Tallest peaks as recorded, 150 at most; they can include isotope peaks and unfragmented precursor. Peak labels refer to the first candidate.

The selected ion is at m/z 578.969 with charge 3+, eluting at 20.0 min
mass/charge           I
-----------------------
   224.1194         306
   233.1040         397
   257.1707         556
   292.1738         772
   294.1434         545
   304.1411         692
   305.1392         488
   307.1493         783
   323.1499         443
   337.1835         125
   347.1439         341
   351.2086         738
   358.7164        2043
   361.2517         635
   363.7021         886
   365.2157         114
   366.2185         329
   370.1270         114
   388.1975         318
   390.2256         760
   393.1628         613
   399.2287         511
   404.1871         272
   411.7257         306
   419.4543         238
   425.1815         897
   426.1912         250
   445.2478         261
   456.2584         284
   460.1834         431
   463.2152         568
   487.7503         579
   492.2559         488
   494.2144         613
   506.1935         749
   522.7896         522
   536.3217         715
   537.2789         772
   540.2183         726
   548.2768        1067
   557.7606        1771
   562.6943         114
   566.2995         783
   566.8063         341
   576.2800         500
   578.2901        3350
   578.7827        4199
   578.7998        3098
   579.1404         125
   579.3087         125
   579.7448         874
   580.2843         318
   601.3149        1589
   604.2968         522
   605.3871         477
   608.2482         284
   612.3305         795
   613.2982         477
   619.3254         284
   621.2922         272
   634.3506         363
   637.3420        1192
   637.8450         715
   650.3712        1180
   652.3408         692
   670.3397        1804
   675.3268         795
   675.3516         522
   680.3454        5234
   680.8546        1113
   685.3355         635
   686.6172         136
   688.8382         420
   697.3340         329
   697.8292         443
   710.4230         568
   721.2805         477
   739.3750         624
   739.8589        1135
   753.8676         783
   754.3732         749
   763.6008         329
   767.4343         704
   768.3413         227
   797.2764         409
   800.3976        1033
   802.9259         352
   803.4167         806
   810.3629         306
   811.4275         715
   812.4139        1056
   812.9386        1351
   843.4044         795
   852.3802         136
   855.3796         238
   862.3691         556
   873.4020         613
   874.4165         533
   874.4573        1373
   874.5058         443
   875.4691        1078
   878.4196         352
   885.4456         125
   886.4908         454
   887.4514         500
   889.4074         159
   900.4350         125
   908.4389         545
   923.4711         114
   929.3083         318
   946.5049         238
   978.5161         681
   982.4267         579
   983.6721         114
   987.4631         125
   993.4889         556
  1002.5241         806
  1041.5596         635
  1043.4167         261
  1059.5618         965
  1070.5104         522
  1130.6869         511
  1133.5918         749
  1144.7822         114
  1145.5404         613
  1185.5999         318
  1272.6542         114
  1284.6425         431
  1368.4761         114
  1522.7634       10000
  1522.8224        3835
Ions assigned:
| m/z | ion |
|---|---|
| 351.2086 | y3 +GFK |
| 536.3217 | y4 +K(+57.02) |
| 650.3712 | y5 +N |
| 874.4573 | y7 +SH |
| 1059.5618 | y9 +NA |
| 601.3149 | y11^2 +AA |
| 1272.6542 | y12 +A |
| 680.3454 | y13^2 +S |
| 1522.7634 | y14 +Y |
| 811.4275 | y15^2 +V |
| 445.2478 | b4-H2O |
First choice: LVYSAAANASHNK(+57.02)GFK (confidence 35%)
Observed mass: 1733.885 Da

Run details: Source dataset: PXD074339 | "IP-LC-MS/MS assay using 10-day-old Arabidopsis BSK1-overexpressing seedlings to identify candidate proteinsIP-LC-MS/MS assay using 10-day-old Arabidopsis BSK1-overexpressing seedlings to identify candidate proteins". Organism of origin: Arabidopsis thaliana. Conditions of this sample: material: seedlings; time: 10 days; extract: anti-GFP immunoprecipitation. Proteolysis: trypsin. Run on timsTOF Pro, fragmented with CID.